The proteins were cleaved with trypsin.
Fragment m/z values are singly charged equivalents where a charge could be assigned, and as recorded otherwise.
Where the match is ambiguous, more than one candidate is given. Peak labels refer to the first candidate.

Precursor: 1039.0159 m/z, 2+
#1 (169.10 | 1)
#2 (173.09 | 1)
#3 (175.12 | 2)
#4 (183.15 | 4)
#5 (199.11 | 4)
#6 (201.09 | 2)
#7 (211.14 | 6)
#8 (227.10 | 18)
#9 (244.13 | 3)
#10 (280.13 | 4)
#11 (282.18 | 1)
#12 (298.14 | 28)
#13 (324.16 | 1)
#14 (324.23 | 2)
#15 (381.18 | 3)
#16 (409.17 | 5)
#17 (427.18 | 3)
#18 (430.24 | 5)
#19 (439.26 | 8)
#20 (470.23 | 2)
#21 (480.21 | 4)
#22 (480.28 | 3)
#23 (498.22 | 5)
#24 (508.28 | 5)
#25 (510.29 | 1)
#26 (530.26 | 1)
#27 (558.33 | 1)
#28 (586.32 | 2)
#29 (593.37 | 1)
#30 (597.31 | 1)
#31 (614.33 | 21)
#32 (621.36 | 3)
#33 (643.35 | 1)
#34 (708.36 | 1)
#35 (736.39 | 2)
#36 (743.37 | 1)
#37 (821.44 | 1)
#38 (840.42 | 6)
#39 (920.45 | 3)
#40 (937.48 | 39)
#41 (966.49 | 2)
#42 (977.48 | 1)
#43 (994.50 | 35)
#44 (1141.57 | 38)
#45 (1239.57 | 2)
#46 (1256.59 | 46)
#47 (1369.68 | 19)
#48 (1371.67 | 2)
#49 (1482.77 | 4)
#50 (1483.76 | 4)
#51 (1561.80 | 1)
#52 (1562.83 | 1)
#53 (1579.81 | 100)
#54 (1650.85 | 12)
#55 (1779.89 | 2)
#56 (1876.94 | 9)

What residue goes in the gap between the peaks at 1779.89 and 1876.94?
For a gap of 97.05, the match is proline (P), with residue mass 97.05.

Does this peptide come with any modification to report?
Negative.

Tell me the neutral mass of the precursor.
Neutral mass: 2076.017 Da; formula: (m/z − 1.00728) × 2.

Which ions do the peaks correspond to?
169.10,AP internal
173.09,a2
175.12,y1
183.15,PL-CO internal
199.11,PE-CO internal
201.09,b2
211.14,PL internal
227.10,PE internal
280.13,b3-H2O
282.18,APL internal
298.14,b3
324.16,PPE internal
324.23,PLI internal
381.18,GPPE internal
409.17,b4-H2O
427.18,b4
430.24,y4
439.26,PLID internal
470.23,a5
480.21,b5-H2O
498.22,b5
508.28,PEAPL internal
586.32,PLIDF internal
597.31,y6-NH3
614.33,y6
621.36,PEAPLI internal
708.36,b7
743.37,y7
821.44,b8
840.42,y8
920.45,y9-NH3
937.48,y9
977.48,y10-NH3
994.50,y10
1141.57,y11
1239.57,y12-NH3
1256.59,y12
1369.68,y13
1482.77,y14
1561.80,y15-H2O
1579.81,y15
1650.85,y16
1779.89,y17
1876.94,y18

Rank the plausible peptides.
EAPEAPLIDFGPPEPSPASR (0.99)

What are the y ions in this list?
y1, y4, y6, y7, y8, y9, y10, y11, y12, y13, y14, y15, y16, y17 and y18.

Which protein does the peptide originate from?
Coiled-coil and C2 domain-containing protein 1-like isoform X1 (LOC113508184, A0A7E5X3I3, Trichoplusia ni), residues 218 to 237.